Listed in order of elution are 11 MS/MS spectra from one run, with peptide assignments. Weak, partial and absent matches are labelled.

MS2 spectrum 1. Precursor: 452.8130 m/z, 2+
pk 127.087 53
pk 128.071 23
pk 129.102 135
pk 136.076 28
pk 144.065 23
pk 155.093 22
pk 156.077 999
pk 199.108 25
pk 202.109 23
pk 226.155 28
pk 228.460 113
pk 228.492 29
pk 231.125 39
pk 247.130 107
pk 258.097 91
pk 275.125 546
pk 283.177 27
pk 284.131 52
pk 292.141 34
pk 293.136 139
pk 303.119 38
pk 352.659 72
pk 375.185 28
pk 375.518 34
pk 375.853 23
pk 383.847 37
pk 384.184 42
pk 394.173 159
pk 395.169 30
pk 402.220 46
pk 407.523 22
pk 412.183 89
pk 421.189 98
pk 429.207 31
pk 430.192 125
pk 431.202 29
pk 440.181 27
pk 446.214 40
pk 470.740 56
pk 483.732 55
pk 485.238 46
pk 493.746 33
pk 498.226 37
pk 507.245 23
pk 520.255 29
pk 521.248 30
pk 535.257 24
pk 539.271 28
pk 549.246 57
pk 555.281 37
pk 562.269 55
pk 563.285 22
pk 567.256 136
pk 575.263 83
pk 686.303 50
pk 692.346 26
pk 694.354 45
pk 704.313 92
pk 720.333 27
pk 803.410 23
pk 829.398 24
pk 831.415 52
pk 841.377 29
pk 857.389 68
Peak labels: none made
Candidates: not identified
Neutral mass: 903.611 Da

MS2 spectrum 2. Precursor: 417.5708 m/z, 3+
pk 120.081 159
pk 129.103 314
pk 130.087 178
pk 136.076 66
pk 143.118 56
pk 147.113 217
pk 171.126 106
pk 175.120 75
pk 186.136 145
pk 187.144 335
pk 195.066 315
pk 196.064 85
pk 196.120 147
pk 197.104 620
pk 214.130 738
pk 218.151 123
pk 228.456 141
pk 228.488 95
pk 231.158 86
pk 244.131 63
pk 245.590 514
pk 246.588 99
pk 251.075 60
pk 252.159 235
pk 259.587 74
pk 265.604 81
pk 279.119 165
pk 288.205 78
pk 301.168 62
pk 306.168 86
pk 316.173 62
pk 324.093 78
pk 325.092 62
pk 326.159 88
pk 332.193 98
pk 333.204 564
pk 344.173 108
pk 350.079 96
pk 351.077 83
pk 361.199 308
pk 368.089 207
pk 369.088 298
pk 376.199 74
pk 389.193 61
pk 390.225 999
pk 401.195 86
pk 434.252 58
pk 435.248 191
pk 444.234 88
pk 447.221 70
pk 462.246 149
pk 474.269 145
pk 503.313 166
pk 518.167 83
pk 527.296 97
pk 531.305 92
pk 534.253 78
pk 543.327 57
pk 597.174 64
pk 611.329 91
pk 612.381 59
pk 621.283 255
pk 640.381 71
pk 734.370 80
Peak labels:
175.120,y1
288.205,y2
306.168,y5 2+
474.269,y4
527.296,b4
611.329,y5
640.381,b5
Candidates:
  RLEQLHGELR	65%
Neutral mass: 1249.691 Da

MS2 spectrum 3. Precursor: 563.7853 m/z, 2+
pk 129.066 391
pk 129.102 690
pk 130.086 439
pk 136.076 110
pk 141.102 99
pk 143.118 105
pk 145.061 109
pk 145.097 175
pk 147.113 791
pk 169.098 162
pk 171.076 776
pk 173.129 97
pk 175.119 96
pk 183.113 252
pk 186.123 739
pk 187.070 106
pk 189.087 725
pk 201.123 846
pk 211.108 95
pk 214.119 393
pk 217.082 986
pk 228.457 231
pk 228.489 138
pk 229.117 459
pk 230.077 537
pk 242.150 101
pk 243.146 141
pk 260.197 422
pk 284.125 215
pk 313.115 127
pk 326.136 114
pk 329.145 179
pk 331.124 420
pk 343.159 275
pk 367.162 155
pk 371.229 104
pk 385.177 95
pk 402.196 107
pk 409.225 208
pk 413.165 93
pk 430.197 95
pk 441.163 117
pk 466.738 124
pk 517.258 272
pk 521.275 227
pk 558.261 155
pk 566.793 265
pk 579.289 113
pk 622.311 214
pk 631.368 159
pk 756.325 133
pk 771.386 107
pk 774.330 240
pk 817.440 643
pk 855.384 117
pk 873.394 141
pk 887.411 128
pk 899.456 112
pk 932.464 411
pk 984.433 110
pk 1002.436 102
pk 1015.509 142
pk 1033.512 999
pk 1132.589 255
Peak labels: none made
Candidates: none found
Neutral mass: 1125.556 Da
Seems to contain ions of: TDNVEVTDGENKEIK (3+), giving y1 147.113, b2 217.082, y2 260.197, b3 331.124, y7 817.440, y8 932.464, y9 1033.512, y10 1132.589

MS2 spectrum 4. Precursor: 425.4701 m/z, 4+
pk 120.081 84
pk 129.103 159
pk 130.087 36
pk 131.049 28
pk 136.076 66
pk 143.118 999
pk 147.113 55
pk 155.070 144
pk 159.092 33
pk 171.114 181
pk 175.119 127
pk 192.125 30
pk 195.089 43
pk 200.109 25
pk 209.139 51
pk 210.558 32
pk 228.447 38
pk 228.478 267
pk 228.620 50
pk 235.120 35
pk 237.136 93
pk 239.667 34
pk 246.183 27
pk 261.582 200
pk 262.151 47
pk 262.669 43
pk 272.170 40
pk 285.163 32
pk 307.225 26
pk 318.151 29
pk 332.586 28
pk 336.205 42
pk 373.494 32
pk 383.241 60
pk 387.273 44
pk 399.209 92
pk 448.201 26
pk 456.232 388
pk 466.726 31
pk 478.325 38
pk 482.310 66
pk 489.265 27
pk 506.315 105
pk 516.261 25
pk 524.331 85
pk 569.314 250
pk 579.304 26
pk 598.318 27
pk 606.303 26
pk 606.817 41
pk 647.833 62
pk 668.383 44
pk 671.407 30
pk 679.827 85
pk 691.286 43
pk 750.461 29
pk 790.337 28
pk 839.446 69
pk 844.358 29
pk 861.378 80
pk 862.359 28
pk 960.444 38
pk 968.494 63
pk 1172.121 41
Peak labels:
143.118,a2
171.114,b2
175.119,y1
195.089,internal GH
200.109,y3 2+
228.620,y4 2+
262.151,y2
285.163,y5 2+
318.151,internal AVM[Oxidation]
399.209,y3
456.232,y4
569.314,y5
606.303,y11 2+
647.833,y12-CH4SO 2+
668.383,y6
679.827,y12 2+
839.446,y8
968.494,y9
Candidates:
  GIAVM[Oxidation]DKEGNVLGHSR	99%
Modified residues: oxidation on M5 | Cleavages seen: 11 of 15 | Neutral mass: 1697.851 Da | Order not fixed by the main ion series: G1-I2, A3-V4, D6-K7, G9-N10

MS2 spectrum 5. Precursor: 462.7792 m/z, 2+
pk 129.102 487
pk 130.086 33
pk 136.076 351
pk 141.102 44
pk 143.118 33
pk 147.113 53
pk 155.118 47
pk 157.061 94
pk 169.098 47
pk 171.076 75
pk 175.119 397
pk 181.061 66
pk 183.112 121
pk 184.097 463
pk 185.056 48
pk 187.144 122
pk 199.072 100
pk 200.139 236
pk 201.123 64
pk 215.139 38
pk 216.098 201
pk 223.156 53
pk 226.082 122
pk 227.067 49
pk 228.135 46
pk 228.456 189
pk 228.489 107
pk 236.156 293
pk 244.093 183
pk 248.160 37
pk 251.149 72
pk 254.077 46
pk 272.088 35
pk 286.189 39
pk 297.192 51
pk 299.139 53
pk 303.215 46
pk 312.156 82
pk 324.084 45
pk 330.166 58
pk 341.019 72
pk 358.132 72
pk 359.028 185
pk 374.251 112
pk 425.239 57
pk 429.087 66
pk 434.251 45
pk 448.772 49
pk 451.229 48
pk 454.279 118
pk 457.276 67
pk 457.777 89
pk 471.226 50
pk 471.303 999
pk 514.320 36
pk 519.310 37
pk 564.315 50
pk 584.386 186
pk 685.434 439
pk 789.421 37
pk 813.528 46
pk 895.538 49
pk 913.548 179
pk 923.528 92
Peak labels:
129.102,y1-H2O
130.086,y1-NH3
147.113,y1
223.156,a2
248.160,y2
251.149,b2
451.229,b4
564.315,b5
Candidates:
  HLEAILTK	65%
Neutral mass: 923.544 Da

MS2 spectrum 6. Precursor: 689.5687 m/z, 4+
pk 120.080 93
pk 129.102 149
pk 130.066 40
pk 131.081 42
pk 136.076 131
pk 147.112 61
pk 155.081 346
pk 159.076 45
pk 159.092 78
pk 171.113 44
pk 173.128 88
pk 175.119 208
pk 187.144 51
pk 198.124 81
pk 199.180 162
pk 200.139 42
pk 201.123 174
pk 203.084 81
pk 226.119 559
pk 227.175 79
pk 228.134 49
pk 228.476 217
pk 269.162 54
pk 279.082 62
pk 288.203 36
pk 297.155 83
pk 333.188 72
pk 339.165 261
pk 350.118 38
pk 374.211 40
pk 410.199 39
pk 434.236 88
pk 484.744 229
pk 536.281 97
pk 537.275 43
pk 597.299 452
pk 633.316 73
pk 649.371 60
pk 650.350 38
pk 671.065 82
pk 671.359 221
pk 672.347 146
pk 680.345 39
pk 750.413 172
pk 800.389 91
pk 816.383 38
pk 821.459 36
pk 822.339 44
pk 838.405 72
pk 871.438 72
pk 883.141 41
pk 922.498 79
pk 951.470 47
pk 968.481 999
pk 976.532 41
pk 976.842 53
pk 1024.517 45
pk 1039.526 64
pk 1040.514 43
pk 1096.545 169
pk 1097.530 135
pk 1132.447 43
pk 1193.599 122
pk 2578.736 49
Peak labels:
120.080,imm(F)
129.102,y1-H2O
136.076,imm(Y)
147.112,y1
199.180,a2
200.139,y2-H2O
201.123,y2-NH3
227.175,b2
374.211,b3
536.281,y5
649.371,y6
750.413,y7
821.459,y8
922.498,y9
Candidates:
  LLM[Oxidation]M[Oxidation]AGIDDCYTSARGCTATLGNFAK	90%
Modified residues: oxidation on M3 and oxidation on M4 | Cleavages seen: 8 of 25 | Neutral mass: 2754.246 Da | Order not fixed by the main ion series: M4-C17, G22-A25

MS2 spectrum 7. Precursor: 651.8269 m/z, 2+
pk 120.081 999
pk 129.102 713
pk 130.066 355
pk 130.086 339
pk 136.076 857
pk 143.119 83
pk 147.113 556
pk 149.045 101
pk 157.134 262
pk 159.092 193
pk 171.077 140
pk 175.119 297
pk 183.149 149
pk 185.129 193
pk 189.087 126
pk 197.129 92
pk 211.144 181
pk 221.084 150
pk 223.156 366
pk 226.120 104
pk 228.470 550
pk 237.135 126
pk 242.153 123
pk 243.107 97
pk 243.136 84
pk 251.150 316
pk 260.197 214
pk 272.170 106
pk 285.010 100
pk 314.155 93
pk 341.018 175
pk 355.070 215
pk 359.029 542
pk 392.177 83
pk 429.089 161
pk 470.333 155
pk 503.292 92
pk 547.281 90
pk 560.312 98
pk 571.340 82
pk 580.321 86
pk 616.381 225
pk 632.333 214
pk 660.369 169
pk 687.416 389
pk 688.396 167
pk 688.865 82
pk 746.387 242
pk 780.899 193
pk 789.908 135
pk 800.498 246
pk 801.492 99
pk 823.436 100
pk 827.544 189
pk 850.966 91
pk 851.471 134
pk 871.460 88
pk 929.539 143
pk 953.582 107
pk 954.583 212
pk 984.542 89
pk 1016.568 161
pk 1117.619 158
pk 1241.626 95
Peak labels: none made
Candidates: unidentified
Neutral mass: 1301.639 Da
Seems to contain ions of: ALTSEIALLQSR (2+), giving y1 175.119, b2 185.129, y4 503.292, y5 616.381, y6 687.416, y7 800.498, y8 929.539, y9 1016.568, y10 1117.619

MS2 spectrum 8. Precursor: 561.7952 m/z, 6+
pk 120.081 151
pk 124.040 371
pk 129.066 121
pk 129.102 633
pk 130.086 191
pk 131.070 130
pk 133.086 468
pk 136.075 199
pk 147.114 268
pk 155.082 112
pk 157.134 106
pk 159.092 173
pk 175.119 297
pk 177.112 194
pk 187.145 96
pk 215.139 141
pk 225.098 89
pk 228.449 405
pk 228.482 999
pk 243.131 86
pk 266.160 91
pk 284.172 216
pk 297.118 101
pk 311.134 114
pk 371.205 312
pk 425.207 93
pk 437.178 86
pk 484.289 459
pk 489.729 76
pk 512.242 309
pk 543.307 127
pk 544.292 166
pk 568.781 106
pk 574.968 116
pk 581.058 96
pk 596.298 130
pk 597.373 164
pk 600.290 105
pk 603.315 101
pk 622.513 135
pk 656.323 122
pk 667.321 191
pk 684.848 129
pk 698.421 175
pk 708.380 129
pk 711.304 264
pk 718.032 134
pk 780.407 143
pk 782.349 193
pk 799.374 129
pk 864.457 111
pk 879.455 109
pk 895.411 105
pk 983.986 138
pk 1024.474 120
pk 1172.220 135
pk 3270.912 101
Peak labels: none made
Candidates: not identified
Neutral mass: 3364.728 Da

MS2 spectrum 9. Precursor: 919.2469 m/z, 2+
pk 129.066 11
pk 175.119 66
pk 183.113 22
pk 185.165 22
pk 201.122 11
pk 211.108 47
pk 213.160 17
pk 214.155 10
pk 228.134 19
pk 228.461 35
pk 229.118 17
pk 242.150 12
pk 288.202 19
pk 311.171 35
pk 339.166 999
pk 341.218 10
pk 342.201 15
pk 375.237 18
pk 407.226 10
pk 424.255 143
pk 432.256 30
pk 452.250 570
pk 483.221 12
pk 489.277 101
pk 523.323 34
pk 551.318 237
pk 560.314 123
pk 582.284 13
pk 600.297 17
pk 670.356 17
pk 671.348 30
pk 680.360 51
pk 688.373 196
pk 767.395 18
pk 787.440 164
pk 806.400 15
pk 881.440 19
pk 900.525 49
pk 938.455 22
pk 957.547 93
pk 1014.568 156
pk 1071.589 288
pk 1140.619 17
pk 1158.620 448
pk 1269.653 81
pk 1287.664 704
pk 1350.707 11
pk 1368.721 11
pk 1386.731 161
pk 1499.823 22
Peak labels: none made
Candidates: unknown
Neutral mass: 1836.479 Da

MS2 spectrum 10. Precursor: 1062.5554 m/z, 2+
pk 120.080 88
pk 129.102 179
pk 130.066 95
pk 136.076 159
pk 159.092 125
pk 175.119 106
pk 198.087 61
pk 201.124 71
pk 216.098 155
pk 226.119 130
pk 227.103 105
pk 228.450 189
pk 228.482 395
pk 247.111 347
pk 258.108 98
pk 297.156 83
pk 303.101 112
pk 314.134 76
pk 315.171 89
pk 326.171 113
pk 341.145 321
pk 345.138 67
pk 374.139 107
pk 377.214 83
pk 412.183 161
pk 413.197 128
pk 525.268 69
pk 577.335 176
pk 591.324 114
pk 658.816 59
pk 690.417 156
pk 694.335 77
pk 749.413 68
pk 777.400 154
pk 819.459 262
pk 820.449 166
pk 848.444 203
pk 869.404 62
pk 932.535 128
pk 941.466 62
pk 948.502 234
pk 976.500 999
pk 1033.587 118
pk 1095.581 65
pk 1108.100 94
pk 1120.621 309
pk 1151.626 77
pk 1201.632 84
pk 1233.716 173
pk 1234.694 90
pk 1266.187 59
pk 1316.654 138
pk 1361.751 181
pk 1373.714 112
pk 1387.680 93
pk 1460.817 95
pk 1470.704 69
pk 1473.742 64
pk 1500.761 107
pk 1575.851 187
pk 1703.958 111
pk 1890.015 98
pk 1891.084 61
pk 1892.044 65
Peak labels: none made
Candidates: unassigned
Neutral mass: 2123.096 Da
Seems to contain ions of: RLASYWAQPQDALSQEVSPEVWKDVQLSTIELSITTR (4+), giving y1 175.119, y3 377.214, y5 577.335, b5 591.324, y6 690.417, b6 777.400, y7 819.459, b7 848.444, y8 932.535, b8 976.500, y9 1033.587, y10 1120.621, b12 1387.680, b13 1500.761, y14 1575.851, y15 1703.958

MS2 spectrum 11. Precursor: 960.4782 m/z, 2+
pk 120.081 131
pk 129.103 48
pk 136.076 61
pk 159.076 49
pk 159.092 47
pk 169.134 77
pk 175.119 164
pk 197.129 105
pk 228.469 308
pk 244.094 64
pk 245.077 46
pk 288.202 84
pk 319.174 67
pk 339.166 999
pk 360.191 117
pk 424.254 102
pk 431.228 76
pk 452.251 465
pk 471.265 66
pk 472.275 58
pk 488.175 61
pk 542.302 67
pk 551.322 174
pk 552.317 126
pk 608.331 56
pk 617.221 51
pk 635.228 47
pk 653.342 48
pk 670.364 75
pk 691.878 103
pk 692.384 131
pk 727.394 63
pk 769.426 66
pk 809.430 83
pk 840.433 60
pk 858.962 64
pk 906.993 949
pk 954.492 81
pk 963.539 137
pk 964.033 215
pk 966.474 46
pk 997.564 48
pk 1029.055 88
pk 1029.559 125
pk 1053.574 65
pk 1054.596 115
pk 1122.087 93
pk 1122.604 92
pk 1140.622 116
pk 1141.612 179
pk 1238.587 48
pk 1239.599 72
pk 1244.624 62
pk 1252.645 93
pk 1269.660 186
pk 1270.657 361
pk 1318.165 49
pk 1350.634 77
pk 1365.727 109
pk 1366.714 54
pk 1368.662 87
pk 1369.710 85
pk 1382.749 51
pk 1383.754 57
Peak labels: none made
Candidates: not identified
Neutral mass: 1918.942 Da

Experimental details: This one is from Homo sapiens. Pull-down of endogenously NeonGreen-tagged DNA polymerase theta (Polθ) from nuclear extracts of HEK-293T knock-in cells to identify its binding partners, compared with the same beads incubated in extracts of untagged parental HEK cells. The study addresses how Polθ repairs DNA double-strand breaks in mitosis and interacts with homologous recombination proteins; three independent experiments were analysed. Sample details: strain: HEK-293T; material: nuclear extract; extract: mNeonGreen-Trap immunoprecipitation. Digestion: trypsin. Mass spectrometer: Orbitrap Exploris 480. Fragmentation method: HCD.